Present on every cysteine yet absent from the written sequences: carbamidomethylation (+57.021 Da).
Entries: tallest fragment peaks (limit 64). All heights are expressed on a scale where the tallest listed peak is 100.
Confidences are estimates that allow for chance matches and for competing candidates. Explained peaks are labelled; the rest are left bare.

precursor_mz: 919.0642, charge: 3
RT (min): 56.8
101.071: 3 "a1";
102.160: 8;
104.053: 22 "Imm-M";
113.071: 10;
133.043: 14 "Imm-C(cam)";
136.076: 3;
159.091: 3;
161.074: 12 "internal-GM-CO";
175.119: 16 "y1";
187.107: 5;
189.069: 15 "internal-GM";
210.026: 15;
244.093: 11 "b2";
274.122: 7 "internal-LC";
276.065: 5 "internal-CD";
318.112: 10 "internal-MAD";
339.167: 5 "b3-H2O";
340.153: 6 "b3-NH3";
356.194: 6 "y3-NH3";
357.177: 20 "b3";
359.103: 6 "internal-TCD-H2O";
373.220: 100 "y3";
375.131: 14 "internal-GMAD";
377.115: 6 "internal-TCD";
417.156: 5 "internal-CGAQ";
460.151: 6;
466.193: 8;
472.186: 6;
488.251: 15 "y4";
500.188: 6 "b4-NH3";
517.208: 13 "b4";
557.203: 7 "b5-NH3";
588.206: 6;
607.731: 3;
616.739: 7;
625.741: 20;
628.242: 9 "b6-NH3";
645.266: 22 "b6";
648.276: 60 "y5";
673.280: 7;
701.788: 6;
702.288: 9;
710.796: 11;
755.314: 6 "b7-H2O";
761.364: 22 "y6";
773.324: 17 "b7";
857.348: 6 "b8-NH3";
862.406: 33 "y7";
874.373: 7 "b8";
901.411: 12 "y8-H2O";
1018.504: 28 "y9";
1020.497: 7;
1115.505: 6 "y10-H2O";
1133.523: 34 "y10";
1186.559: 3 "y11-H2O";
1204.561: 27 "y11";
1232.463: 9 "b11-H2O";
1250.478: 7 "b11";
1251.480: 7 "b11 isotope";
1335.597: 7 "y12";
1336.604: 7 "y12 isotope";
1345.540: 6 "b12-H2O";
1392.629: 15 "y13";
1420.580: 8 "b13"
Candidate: QDLCGAQTCDTLGMADVGTICDPTR, 99%
Chemical formula: C108H179N33O43S4
Calculated monoisotopic mass: 2754.1717 Da
Precursor error: -0.4 ppm
Share of listed intensity explained: 83%
Bonds covered: 18 of 24
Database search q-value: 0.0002
Organism: Felis catus

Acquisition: Sample from Felis catus. Conditions of this sample: strain: domestic short hair; material: kidney; health: AA amyloidosis with renal failure; setting: animal shelter. Proteins were proteolysed with trypsin. Run on Q Exactive, fragmented with HCD.